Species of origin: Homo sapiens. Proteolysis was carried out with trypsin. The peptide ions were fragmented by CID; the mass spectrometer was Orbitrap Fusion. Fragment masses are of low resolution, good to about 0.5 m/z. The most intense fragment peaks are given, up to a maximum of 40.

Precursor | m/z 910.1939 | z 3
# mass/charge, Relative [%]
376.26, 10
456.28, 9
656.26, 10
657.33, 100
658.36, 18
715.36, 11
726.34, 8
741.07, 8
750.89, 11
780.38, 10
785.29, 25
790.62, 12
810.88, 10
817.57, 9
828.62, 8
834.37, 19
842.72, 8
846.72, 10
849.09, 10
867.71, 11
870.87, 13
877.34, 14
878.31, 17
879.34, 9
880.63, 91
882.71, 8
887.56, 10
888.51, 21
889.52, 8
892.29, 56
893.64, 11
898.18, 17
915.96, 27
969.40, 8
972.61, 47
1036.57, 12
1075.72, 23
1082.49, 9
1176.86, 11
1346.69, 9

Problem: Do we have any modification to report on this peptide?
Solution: Yes, the peptide carries a TMT 6/10/11-plex tag on the N-terminus, acetylation on K7 and a TMT 6/10/11-plex tag on K21.

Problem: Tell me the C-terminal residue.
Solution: Lysine, symbol K.

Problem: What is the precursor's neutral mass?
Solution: That works out to 2727.560 Da: (m/z − 1.00728) × 3.

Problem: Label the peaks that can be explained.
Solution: 376.26 is y1 +K[TMT6plex] | 657.33 is y4 +PAL | 785.29 is y5 +Q | 969.40 is y7 +AL | 1082.49 is y8 +I | 834.37 is b5 | 1346.69 is b10 | 880.63 is b14^2 | 915.96 is b15^2 +A | 972.61 is b16^2 +L | 1036.57 is b17^2 +Q | 715.36 is b11-H2O^2 | 750.89 is b12-H2O^2 | 658.36 is y4 isotope

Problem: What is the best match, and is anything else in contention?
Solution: [TMT6plex]-YQEALAK[Acetyl]GDVTAQIALQPALK[TMT6plex]
Match confidence: high

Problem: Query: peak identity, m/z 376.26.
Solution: The signal at m/z 376.26 is annotated y1: the last residue (K), charge 1+.

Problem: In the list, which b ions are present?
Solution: b5, b10, b14, b15, b16 and b17.

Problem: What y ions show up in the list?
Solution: y1, y4, y5, y7 and y8.